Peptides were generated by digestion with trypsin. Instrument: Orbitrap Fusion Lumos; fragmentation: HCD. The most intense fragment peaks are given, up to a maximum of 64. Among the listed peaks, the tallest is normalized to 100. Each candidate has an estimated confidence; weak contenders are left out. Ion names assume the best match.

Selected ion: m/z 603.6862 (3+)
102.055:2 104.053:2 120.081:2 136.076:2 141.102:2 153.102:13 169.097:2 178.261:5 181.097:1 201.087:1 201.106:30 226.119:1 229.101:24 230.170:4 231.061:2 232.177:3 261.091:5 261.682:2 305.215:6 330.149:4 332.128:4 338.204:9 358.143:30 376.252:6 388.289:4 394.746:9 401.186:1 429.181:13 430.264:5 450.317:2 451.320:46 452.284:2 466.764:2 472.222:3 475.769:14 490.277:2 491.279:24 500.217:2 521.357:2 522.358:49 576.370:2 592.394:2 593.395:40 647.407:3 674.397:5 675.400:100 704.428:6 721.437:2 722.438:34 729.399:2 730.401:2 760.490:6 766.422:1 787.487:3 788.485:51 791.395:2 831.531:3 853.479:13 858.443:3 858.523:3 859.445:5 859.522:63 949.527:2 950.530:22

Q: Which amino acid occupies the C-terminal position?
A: It is lysine (K).

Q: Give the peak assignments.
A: y1+ +K[TMTpro] at 451.320 | y2+ +A at 522.358 | y2++ at 261.682 | y3+ +A at 593.395 | y4+ +E at 722.438 | y5+ +M at 853.479 | y6+ +P at 950.530 | y6++ at 475.769 | b1+ +[TMTpro]-A at 376.252 | b2+ +D at 491.279 | b4+ +IA at 675.400 | b5+ +L at 788.485 | b6+ +A at 859.522 | y4-H2O+ at 704.428 | y6-H2O++ at 466.764 | a3+ at 576.370 | a4+ at 647.407 | a5+ at 760.490 | a6+ at 831.531 | internal AP-CO at 141.102 | internal AP at 169.097 | internal EA at 201.087 | internal PM-CO at 201.106 | internal PM at 229.101 | internal ME at 261.091 | internal MEA at 332.128 | internal PME at 358.143 | internal APME at 429.181 | internal PMEAA at 500.217 | Imm-E at 102.055 | Imm-M at 104.053 | intact tag at 305.215

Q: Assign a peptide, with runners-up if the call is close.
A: [TMTpro]-ADIALAPMEAAK[TMTpro]
Match confidence: 99%
Runners-up: none

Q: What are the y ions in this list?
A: y1, y2, y3, y4, y5 and y6.

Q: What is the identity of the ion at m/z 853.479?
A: The peak at m/z 853.479 is assigned to y5+, which represents the last 5 residues (MEAAK), charge 1+.

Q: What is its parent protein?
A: Solute carrier family 25 member 3 (Slc25a3, Q8VEM8), residues 171 to 182.